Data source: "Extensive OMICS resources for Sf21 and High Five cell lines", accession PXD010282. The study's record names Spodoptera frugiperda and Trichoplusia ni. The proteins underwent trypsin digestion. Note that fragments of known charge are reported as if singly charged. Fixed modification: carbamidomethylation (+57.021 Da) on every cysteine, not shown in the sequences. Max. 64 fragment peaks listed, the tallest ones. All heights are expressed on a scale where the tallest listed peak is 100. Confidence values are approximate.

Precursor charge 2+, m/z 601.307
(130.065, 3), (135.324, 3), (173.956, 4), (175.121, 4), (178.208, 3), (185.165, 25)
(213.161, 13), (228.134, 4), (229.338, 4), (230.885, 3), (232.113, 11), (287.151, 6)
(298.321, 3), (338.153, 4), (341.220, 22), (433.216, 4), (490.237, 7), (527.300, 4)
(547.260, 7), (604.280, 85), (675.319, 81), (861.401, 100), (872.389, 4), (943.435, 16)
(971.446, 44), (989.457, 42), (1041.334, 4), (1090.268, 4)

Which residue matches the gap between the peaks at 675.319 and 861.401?
The spacing comes out at 186.082. That corresponds to tryptophan (W), residue mass 186.079.

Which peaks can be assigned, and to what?
| m/z | ion |
|---|---|
| 175.12 | y_1 |
| 185.17 | a_2 |
| 213.16 | b_2 |
| 228.13 | int(VQ) |
| 341.22 | b_3 |
| 433.22 | y_5 |
| 490.24 | y_6 |
| 527.30 | b_4 |
| 547.26 | y_7 |
| 604.28 | y_8 |
| 675.32 | y_9 |
| 861.40 | y_10 |
| 971.45 | y_11-H2O |
| 989.46 | y_11 |

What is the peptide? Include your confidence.
1. IVQWAGGGGGGSR, 99%

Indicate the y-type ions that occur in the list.
y1, y5, y6, y7, y8, y9, y10 and y11.

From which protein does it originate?
Semaphorin-2A (LOC118263356, A0A9R0EA86, Spodoptera frugiperda), residues 463 to 475; the same sequence is also encoded elsewhere (other genes: 2).

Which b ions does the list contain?
b2, b3 and b4.

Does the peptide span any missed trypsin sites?
There are none.